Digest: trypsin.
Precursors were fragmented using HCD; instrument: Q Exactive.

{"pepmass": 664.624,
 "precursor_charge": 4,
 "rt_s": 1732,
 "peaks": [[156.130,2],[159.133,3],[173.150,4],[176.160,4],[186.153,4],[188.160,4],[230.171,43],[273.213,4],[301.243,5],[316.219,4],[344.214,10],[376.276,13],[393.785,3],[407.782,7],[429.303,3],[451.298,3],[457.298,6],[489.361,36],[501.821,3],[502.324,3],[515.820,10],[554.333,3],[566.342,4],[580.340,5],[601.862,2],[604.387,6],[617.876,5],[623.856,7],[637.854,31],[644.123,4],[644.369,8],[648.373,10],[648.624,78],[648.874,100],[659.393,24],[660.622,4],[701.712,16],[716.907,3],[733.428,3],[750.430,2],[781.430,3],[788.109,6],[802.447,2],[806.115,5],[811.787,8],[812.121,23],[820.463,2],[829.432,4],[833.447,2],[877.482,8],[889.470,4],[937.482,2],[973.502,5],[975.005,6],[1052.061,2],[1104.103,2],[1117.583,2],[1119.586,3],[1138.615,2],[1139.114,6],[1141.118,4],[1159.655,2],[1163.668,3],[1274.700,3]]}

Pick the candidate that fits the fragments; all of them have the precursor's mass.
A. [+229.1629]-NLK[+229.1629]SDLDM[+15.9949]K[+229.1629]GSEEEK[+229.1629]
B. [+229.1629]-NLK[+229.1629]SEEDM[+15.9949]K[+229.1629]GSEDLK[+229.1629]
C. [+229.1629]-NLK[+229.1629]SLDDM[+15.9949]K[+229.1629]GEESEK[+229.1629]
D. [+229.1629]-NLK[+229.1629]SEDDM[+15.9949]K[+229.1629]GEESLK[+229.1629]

Answer: B
b and y ions that find a matching peak: 5 for A, 15 for B, 5 for C and 7 for D.

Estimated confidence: 99%
Fragment assignments: 648.874 is parent-CH4SO(4+) isotope, 648.624 is parent-CH4SO(4+), 230.171 is tag ion, 489.361 is y2, 637.854 is b7(2+), 376.276 is y1, 515.820 is b5(2+), 344.214 is b1, 877.482 is y6, 407.782 is b3(2+), 604.387 is y3, 457.298 is b2, 580.340 is b6(2+), 617.876 is y7(2+), 316.219 is a1, 451.298 is b4(2+), 429.303 is a2, 733.428 is y4, 1274.700 is b7, 820.463 is y5, 802.447 is y5-H2O